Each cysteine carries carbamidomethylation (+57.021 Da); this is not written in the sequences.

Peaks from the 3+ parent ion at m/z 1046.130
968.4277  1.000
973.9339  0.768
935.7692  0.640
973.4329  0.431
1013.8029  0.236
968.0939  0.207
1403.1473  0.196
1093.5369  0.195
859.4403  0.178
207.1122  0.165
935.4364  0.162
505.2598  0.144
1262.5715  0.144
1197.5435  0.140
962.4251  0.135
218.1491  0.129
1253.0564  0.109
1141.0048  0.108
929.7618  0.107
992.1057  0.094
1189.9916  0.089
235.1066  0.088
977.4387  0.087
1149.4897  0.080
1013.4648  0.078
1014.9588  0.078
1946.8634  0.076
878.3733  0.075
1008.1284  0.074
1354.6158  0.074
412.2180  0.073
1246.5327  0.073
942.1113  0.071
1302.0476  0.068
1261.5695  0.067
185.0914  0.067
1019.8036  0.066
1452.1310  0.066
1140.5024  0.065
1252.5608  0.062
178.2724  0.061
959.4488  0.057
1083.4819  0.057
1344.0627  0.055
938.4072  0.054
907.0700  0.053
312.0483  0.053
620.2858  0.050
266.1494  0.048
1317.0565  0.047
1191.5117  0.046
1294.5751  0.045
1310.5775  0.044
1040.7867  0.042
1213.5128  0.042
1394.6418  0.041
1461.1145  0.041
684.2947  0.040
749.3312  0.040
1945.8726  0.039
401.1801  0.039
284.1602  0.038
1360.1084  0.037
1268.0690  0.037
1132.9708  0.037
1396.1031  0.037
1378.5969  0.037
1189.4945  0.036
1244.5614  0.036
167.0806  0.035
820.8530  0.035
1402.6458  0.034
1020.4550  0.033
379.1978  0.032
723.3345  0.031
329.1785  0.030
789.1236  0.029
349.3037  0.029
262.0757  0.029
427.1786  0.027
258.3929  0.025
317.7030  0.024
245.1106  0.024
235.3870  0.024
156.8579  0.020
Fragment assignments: 973.93 (y18^2+ 13C) | 973.43 (y18^2+) | 1013.80 (prec-98^3+ 13C) | 968.09 (y26^3+) | 1093.54 (b10-98) | 207.11 (a2) | 505.26 (y5) | 1262.57 (y12) | 218.15 (y2) | 1141.00 (y21-98^2+ 13C) | 1189.99 (y21^2+ 13C) | 235.11 (b2) | 977.44 (y9) | 1149.49 (y11) | 1013.46 (prec-98^3+) | 1014.96 (y19-98^2+) | 1946.86 (y18 13C) | 878.37 (y8) | 412.22 (internal-PSVQ) | 1140.50 (y21-98^2+) | 1083.48 (y20-98^2+) | 620.29 (y6) | 266.15 (internal-PSV-18) | 1191.51 (b10) | 684.29 (internal-PRDAED) | 749.33 (y7) | 1945.87 (y18) | 401.18 (b4-18) | 284.16 (internal-PSV) | 1189.49 (y21^2+) | 1244.56 (y12-18) | 1402.65 (y26-98^2+) | 329.18 (y3-18)
Hits: {"YAPSVQLNHT(+79.97)PRDAEDLGDVEEDSAEAK": 0.99}
Modified residues: phosphorylation on T10
Molecular formula: C128H199N36O54P
Cleavages seen: 11 of 27

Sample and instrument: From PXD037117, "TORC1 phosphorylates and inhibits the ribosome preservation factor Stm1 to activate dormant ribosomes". Species in the dataset: Saccharomyces cerevisiae and Homo sapiens. Recorded for this sample: extract: phosphopeptides (Fe(III)-IMAC enrichment). Note that the instrument was Orbitrap Fusion Lumos.